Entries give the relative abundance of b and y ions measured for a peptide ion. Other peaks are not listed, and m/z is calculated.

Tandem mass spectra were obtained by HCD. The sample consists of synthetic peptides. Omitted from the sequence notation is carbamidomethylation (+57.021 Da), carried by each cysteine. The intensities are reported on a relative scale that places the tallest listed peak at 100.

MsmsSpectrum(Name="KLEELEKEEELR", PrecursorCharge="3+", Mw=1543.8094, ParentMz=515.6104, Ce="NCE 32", mz=np.array([708.864,675.331,652.322,288.203,546.288,803.426,402.217,175.119,587.801,417.246,523.280,500.271,932.468,742.398,613.356,1045.552,242.186,466.738,371.229,1174.595,629.314,870.493,564.793,1303.638,338.169,685.856,435.750,1128.578,273.648]), intensity=np.array([100,91,70,70,65,34,34,27,27,26,25,20,20,15,13,9,8,8,7,7,7,3,3,1,1,1,1,1,1]), assignment=["y11++","y5+","y10++","y2+","y4+","y6+","y6++","y1+","y9++","y3+","y8++","b4+","y7+","b6+","b5+","y8+","b2+","y7++","b3+","y9+","b10++","b7+","b9++","y10+","y5++","b11++","b7++","b9+","y4++"])

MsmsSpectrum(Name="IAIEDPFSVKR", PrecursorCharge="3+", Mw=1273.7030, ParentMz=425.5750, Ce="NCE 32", mz=np.array([733.436,367.221,185.128,489.314,977.505,848.462,636.383,175.119,424.735,402.282,303.214,545.798,489.256,581.317,318.695,245.161,542.282,298.213,427.255,639.335,201.645]), intensity=np.array([100,79,41,34,24,23,23,16,14,6,6,5,5,4,4,1,1,1,1,1,1]), assignment=["y6+","y6++","b2+","y4+","y8+","y7+","y5+","y1+","y7++","y3+","y2+","y9++","y8++","y10++","y5++","y4++","b5+","b3+","b4+","b6+","y3++"])

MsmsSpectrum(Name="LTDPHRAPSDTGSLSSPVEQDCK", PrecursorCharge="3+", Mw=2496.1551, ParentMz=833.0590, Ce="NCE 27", mz=np.array([875.393,1049.457,962.425,668.318,724.860,768.376,811.892,438.200,307.143,545.767,1084.505,679.272,624.802,596.291,791.416,1162.541,1096.017,1249.573,550.229,422.170,1142.019,481.716,1306.594,853.881,1090.528,720.379,975.501,330.166,1407.642,1038.503,909.953,974.474,778.340,1335.629,967.450,215.139,525.232,1622.777,1248.597,1535.745,1192.543,889.399,1448.713,564.278,581.774,147.113,704.325,488.254,1035.979,1191.575,1176.032]), intensity=np.array([100,83,55,52,50,46,39,31,24,22,18,16,15,13,13,12,11,9,9,9,8,8,8,8,7,7,7,6,6,6,6,6,6,6,5,5,4,4,4,4,4,4,4,3,3,3,3,3,3,2,2]), assignment=["y7+","y9+","y8+","b13++","b14++","b15++","b16++","y7++","y2+","b10++","y20++","y5+","b12++","b11++","b7+","y10+","b21++","y11+","y4+","y3+","y21++","y8++","y12+","y16++","b10+","b6+","b9+","b3+","y13+","b20++","b18++","b19++","y6+","b13+","y18++","b2+","y9++","b16+","b12+","b15+","y22++","y17++","b14+","b5+","y10++","y1+","y13++","b9++","y19++","b11+","b22++"])

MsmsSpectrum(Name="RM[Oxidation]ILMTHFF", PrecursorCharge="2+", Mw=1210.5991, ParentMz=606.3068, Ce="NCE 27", mz=np.array([899.459,313.155,1046.527,166.086,450.233,523.767,762.400]), intensity=np.array([100,56,50,44,7,5,1]), assignment=["b7+","y2+","b8+","y1+","b7++","b8++","b6+"])

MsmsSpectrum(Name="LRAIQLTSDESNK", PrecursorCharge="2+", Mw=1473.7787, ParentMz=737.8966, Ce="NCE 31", mz=np.array([998.563,1127.605,477.230,348.188,695.456,261.156,1214.638,147.113,1328.680,796.504,582.372,454.314,780.337,679.289,883.536,893.421,1205.601,592.257,270.192,1021.480,341.230,499.785,607.822,398.756,1134.564,348.232,681.355,664.844,564.306]), intensity=np.array([100,63,56,47,43,42,37,36,33,32,28,23,23,19,14,14,13,10,9,8,6,6,5,3,3,2,2,2,2]), assignment=["b9+","b10+","y4+","y3+","b6+","y2+","b11+","y1+","b12+","b7+","b5+","b4+","y7+","y6+","b8+","y8+","y11+","y5+","b2+","y9+","b3+","b9++","b11++","b7++","y10+","b6++","y12++","b12++","b10++"])

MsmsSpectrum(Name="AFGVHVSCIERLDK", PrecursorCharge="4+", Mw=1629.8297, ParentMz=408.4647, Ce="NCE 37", mz=np.array([1020.514,147.113,660.367,773.452,419.545,419.552,510.761,1119.583,933.482,531.325,560.295,628.814,628.824,262.140,219.113,467.245,375.224]), intensity=np.array([100,58,56,53,42,42,33,29,25,19,18,17,17,15,14,13,8]), assignment=["y8+","y1+","y5+","y6+","b11+++","y10+++","y8++","y9+","y7+","y4+","y9++","b11++","y10++","y2+","b2+","y7++","y3+"])